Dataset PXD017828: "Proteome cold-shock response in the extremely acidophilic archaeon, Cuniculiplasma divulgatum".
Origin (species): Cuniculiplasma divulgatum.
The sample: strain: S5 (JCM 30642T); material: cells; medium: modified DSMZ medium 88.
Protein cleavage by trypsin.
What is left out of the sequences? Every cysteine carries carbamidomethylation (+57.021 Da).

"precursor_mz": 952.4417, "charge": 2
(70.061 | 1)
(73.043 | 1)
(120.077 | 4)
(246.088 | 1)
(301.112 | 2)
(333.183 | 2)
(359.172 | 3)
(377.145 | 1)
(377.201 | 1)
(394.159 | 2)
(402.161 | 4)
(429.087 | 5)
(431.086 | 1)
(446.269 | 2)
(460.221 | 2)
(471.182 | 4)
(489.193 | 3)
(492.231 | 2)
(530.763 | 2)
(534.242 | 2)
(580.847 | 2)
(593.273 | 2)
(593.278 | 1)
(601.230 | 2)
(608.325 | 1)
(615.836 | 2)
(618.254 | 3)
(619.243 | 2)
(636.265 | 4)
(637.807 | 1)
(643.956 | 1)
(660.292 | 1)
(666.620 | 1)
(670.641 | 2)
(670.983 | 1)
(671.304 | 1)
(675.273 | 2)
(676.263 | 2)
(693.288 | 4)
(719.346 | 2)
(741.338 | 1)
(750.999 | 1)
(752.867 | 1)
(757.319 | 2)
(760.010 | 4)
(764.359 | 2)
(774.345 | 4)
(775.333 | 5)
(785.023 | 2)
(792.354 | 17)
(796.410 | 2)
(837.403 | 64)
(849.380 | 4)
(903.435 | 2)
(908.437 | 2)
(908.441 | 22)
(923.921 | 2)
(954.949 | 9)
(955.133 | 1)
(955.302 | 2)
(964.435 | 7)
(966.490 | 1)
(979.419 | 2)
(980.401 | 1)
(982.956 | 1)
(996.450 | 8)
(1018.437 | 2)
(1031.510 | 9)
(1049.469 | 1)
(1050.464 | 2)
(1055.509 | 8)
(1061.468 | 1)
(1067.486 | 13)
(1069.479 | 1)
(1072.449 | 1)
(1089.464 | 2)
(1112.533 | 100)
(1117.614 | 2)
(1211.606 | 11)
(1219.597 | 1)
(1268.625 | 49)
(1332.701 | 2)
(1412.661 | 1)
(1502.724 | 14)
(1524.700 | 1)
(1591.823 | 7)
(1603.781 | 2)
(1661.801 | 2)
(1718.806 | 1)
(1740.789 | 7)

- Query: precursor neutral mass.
  The neutral mass is 1902.869 Da, from (m/z − 1.00728) × 2.

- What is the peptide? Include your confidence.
  ANDTSFGVGFAPFTDTEK (confidence 0.99)

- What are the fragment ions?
  301.112 is b3, 377.201 is y3, 402.161 is b4, 471.182 is b5-H2O, 489.193 is b5, 492.231 is y4, 593.278 is y5, 618.254 is b6-H2O, 619.243 is b6-NH3, 636.265 is b6, 675.273 is b7-H2O, 676.263 is b7-NH3, 693.288 is b7, 764.359 is a8, 774.345 is b8-H2O, 775.333 is b8-NH3, 792.354 is b8, 837.403 is y7, 849.380 is b9, 908.437 is y8, 979.419 is b10-NH3, 996.450 is b10, 1049.469 is b11-H2O, 1050.464 is b11-NH3, 1055.509 is y9, 1067.486 is b11, 1112.533 is y10, 1211.606 is y11, 1268.625 is y12, 1412.661 is b14, 1502.724 is y14, 1603.781 is y15, 1718.806 is y16

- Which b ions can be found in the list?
  b3, b4, b5, b6, b7, b8, b9, b10, b11 and b14.